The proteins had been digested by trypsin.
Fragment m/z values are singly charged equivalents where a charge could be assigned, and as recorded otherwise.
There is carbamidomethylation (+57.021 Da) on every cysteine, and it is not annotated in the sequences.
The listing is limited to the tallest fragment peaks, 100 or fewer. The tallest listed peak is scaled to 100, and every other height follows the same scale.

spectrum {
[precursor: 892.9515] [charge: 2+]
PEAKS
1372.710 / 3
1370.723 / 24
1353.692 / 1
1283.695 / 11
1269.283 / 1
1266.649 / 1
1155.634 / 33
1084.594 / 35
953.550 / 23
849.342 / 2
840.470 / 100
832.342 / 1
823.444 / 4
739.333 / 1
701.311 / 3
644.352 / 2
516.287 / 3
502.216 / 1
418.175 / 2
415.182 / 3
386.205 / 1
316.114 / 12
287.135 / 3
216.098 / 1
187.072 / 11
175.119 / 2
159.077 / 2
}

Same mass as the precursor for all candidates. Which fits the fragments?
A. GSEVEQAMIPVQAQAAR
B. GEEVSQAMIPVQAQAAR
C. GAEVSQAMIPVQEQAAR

GEEVSQAMIPVQAQAAR (B).

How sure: confident
Fragment matches:
  175.119 y1
  516.287 y5
  644.352 y6
  840.470 y8
  953.550 y9
  1084.594 y10
  1155.634 y11
  1283.695 y12
  1370.723 y13
  187.072 b2
  316.114 b3
  415.182 b4
  502.216 b5
  701.311 b7
  832.342 b8
  823.444 y8-NH3
  1266.649 y12-NH3
  1353.692 y13-NH3
  159.077 a2
  216.098 int. SQ
  287.135 int. SQA
  386.205 int. VSQA
  418.175 int. SQAM